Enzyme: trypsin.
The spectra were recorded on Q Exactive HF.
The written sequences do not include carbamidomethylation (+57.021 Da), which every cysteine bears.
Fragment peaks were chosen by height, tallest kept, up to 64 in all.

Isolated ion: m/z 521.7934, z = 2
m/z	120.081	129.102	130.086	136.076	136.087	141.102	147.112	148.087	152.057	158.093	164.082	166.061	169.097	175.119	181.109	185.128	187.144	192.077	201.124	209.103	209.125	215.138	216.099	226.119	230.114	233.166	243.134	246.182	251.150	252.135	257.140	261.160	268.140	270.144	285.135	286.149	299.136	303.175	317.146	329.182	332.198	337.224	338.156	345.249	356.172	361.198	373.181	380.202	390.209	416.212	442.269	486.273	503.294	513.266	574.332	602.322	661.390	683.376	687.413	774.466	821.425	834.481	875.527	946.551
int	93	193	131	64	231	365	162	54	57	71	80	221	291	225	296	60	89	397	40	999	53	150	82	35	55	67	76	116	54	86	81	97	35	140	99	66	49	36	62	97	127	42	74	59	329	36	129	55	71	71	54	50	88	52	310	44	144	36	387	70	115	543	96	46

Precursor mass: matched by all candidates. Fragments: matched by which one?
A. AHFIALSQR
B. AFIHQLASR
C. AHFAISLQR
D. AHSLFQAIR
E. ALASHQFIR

AHFIALSQR, option A. b and y ions that find a matching peak: 10 for A, 4 for B, 8 for C, 4 for D and 3 for E.

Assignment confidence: 0.99
Fragment assignments: imm(F) at 120.081 | y1-NH3 at 158.093 | y1 at 175.119 | a2 at 181.109 | int(IA) at 185.128 | int(LS) at 201.124 | b2 at 209.103 | int(SQ) at 216.099 | int(FI-CO) at 233.166 | int(HF-CO) at 257.140 | int(FI) at 261.160 | int(HF) at 285.135 | y2-NH3 at 286.149 | y2 at 303.175 | int(LSQ) at 329.182 | int(FIA) at 332.198 | b3-H2O at 338.156 | b3 at 356.172 | y3-NH3 at 373.181 | y3 at 390.209 | y8++ at 486.273 | y4 at 503.294 | y5 at 574.332 | y6 at 687.413 | y7 at 834.481